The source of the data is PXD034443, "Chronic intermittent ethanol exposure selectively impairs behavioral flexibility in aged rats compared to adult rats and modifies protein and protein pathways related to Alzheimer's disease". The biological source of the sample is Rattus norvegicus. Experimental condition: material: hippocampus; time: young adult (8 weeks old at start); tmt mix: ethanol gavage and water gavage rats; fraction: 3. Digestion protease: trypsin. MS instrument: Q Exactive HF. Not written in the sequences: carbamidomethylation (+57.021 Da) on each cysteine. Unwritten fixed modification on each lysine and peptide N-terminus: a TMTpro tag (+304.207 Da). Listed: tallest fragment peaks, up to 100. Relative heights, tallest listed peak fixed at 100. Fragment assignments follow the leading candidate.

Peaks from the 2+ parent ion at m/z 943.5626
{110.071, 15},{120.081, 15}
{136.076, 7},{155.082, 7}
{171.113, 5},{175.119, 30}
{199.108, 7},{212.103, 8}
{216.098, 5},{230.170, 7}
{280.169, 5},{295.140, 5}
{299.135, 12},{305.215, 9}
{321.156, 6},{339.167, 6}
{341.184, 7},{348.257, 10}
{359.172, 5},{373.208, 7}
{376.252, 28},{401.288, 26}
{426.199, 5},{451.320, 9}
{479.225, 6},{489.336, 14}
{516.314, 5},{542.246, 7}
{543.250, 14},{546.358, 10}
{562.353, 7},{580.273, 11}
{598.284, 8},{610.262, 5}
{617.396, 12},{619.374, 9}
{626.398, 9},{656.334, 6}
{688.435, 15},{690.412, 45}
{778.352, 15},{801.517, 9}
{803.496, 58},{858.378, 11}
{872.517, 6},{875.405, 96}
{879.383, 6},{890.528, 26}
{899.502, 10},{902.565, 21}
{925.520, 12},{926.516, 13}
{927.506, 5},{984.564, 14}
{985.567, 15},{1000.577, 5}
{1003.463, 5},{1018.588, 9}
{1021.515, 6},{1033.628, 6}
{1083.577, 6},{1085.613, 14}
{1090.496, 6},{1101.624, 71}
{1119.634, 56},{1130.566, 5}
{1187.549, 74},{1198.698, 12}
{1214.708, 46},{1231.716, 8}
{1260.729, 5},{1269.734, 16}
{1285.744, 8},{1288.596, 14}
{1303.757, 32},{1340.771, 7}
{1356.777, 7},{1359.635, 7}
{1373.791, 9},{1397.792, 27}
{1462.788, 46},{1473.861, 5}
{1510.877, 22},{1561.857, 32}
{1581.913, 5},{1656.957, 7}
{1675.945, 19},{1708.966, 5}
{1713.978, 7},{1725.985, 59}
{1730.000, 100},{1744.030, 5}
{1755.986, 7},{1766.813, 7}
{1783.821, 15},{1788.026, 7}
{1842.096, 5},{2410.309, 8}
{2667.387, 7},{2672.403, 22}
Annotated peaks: 175.119 y1, 626.398 y6, 984.564 y9, 1085.613 y10, 1198.698 y11, 1269.734 y12, 1340.771 y13, 1397.792 y14, 1510.877 y15, 376.252 b1, 489.336 b2, 546.358 b3, 617.396 b4, 688.435 b5, 801.517 b6, 902.565 b7, 1260.729 b10, 348.257 a1, 120.081 immonium F, 305.215 whole tag, 985.567 y9 isotope
ID: ALGAALTPFNPLAGLR
Estimated confidence: almost certain
Modified residues: only the fixed ones; Formula: C81[13C]7H145N21[15N]2O22; Theoretical neutral mass: 1885.1110 Da; Precursor mass error: -0.2 ppm; Intensity explained: 20%; Bonds covered: 9 of 15; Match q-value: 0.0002; Order not shown by the fragments: P8-N10, P11-L15